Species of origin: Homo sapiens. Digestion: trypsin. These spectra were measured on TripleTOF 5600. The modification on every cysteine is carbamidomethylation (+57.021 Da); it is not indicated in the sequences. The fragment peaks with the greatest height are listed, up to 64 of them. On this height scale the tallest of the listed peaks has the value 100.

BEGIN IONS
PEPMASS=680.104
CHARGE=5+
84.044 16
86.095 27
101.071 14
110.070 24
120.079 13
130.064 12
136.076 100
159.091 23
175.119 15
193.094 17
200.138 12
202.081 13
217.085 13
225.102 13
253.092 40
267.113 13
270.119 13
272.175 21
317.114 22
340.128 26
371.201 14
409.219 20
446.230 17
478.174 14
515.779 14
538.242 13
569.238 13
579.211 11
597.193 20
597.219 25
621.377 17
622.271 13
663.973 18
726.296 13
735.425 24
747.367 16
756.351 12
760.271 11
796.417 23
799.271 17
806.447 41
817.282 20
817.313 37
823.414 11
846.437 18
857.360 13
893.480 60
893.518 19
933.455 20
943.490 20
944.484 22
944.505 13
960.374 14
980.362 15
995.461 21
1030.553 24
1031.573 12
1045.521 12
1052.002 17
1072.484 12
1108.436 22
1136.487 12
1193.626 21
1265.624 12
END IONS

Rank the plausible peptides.
DHSPCYGYQWLSEEHQDAYHSANLVFSR
Reliability: 99%

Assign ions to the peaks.
84.044	imm E-H2O
86.095	imm L/I
101.071	imm Q
110.070	imm H
120.079	imm F
136.076	imm Y
159.091	imm W
175.119	y1
225.102	a2
253.092	b2
267.113	int EH
340.128	b3
409.219	y3
478.174	int PCYG
515.779	y9++
597.219	b5
621.377	y5
663.973	y17+++
735.425	y6
760.271	b6
799.271	b7-H2O
806.447	y7
817.282	b7
893.480	y8
980.362	b8
995.461	y17++
1030.553	y9
1052.002	y18++
1108.436	b9
1193.626	y10

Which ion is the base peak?
Ion imm Y is the peak at m/z 136.076: the immonium ion of tyrosine.

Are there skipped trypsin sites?
Count: 0.

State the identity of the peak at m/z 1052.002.
The ion y18++ gives the peak at m/z 1052.002; it corresponds to the last 18 residues (LSEEHQDAYHSANLVFSR), charge 2+.